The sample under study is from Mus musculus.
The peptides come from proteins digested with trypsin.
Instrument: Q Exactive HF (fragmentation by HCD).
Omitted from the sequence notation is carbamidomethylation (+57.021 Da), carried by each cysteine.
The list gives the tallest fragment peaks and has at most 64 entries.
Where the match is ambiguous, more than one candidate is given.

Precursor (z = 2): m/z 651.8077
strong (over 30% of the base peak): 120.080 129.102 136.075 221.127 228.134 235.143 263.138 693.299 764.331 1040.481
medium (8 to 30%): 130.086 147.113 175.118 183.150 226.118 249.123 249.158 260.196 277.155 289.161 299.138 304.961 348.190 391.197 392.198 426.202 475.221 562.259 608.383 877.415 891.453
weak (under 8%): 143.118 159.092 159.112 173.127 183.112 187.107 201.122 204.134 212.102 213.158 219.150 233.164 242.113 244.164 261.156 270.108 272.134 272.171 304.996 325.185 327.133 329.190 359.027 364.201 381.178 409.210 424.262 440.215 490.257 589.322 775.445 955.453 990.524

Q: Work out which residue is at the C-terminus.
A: Residue: arginine (R).

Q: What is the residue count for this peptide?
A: Number of residues: 11.

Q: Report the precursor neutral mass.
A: It is 1301.601 Da, since (m/z − 1.00728) × 2 gives that value.

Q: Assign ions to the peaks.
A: y(1) (175.118) | y(2) (289.161) | y(4) (475.221) | y(5) (562.259) | y(6) (693.299) | y(7) (764.331) | y(8) (877.415) | y(9) (1040.481) | b(2) (263.138) | b(3) (426.202) | y(2)-NH3 (272.134) | a(2) (235.143) | int(YL-CO) (249.158) | int(YL) (277.155) | int(YY-CO) (299.138) | int(YY) (327.133) | int(YLA) (348.190) | int(YYL) (440.215) | Imm-Y (136.075)

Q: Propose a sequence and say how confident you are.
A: VYYLAMSGENR
Probability correct: 0.99
Not ruled out: none found

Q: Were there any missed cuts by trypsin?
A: Missed sites: 0.